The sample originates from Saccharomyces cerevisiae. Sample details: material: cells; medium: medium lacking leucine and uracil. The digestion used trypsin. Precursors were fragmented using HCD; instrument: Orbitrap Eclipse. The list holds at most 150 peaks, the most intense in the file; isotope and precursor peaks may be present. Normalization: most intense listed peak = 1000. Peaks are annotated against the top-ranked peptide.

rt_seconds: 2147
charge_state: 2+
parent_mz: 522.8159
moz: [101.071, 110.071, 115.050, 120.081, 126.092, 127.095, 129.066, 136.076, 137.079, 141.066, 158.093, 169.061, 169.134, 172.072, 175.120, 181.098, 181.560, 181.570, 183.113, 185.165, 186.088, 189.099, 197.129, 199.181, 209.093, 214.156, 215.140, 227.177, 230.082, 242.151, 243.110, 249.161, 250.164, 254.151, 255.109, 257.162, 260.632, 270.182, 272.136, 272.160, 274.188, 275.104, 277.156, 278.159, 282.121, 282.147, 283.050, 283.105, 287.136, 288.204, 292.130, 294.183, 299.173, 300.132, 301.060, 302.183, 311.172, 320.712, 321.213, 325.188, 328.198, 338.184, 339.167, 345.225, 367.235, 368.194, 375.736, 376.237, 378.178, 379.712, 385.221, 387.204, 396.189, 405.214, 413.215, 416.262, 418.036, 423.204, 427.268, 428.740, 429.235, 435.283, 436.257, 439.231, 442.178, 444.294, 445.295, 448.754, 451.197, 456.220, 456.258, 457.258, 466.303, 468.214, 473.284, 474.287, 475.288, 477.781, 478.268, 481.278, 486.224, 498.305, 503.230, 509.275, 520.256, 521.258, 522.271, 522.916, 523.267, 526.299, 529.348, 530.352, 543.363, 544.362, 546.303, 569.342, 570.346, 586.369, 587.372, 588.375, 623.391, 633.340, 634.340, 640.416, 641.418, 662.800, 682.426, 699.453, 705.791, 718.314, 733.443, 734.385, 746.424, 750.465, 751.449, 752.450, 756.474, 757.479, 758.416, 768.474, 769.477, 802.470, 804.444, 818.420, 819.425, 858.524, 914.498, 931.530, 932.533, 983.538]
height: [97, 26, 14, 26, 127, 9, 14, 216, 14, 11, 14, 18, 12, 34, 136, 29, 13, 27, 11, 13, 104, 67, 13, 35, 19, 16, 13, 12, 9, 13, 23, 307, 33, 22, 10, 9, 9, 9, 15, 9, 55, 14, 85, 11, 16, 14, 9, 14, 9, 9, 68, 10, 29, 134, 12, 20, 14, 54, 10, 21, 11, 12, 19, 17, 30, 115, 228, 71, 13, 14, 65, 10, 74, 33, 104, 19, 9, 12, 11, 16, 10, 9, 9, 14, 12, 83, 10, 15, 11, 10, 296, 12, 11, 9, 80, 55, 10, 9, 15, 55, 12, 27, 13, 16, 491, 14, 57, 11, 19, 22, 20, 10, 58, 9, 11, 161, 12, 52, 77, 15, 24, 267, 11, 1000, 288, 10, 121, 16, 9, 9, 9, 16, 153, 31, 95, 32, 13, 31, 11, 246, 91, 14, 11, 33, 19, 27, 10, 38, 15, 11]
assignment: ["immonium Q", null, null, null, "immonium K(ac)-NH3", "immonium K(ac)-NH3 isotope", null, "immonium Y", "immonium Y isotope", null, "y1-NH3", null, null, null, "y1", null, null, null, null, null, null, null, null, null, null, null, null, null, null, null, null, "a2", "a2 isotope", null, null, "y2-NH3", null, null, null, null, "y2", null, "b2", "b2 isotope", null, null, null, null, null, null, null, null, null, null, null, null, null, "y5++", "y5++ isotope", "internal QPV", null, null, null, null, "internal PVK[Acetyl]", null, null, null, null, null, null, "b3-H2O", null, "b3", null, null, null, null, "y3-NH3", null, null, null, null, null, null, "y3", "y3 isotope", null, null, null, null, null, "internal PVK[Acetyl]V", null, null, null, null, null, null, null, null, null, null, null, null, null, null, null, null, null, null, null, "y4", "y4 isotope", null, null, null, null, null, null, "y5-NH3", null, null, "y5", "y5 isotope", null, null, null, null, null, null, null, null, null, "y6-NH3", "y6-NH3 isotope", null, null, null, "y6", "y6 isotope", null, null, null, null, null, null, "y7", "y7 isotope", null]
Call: LYQPVK[Acetyl]VR
Estimated confidence: almost certain, 99%
Mods: acetylation on K6 | Theoretical neutral mass: 1043.6128 Da | Mass error: +4.3 ppm | Explained intensity: 43% | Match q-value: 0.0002 | From protein: Glycerol-3-phosphate O-acyltransferase 2 (GPT2, P36148) | Residues: 370-377